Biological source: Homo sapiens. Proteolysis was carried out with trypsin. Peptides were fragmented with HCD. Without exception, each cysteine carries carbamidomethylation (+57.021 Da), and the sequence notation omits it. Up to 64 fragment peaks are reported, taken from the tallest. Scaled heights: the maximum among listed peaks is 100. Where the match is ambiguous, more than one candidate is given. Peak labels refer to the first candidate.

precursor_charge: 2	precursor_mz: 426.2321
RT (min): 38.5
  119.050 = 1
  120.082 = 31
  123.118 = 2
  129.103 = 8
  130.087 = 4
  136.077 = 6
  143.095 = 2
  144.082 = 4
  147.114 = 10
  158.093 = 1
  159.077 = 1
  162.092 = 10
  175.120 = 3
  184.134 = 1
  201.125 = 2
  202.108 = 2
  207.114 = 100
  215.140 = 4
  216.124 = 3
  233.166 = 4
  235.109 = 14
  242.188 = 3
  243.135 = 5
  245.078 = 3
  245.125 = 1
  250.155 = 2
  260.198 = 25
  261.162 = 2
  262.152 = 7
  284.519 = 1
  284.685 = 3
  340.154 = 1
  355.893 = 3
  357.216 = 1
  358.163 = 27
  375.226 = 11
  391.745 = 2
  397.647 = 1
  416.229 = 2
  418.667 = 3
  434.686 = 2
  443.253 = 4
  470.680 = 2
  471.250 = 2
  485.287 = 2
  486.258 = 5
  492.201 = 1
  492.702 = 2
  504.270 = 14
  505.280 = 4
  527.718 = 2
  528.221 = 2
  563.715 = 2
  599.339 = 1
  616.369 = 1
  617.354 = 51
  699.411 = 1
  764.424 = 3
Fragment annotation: {"147.114": "y1", "260.198": "y2", "375.226": "y3", "504.270": "y4", "617.354": "y5", "764.424": "y6", "235.109": "b2", "129.103": "y1-H2O", "130.087": "y1-NH3", "242.188": "y2-H2O", "357.216": "y3-H2O", "486.258": "y4-H2O", "599.339": "y5-H2O", "207.114": "a2", "215.140": "internal LE-CO", "233.166": "internal FL-CO", "243.135": "internal LE", "245.078": "internal EN(deam)", "261.162": "internal FL", "340.154": "internal LEN(deam)-H2O", "358.163": "internal LEN(deam)", "471.250": "internal LEN(deam)L", "120.082": "Imm-F"}
Possible sequences:
1. SFLEN(deam)LK (confidence 95%)
Molecular formula: C39H62N8O13
Precursor error: +7.1 ppm
Explained intensity: 79%
Protein match: Phenazine biosynthesis-like domain-containing protein (PBLD, P30039)
Location: 172-178
Measured neutral mass: 850.450 Da
Order taken from the database: none